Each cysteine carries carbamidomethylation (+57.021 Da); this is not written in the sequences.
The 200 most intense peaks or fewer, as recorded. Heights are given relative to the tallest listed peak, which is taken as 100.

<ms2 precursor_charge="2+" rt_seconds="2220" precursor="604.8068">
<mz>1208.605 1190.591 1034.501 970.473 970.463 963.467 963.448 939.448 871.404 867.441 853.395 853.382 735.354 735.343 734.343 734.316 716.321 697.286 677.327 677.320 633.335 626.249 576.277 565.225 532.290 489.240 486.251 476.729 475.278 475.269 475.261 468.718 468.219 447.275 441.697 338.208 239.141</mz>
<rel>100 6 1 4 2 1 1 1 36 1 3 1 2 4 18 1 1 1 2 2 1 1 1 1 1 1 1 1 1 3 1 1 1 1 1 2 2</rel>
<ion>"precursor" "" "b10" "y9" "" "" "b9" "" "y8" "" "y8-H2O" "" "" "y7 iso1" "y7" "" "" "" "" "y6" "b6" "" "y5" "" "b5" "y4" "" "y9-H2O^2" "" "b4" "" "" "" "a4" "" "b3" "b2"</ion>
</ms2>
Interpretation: [Formyl]-PLVHGTSNEAR
Reliability: 80%
Lower-ranked matches: another sequence or form (confidence 20%)

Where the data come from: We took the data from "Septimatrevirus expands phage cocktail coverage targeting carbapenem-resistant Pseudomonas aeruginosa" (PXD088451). The digest was prepared with trypsin. Acquired on timsTOF HT.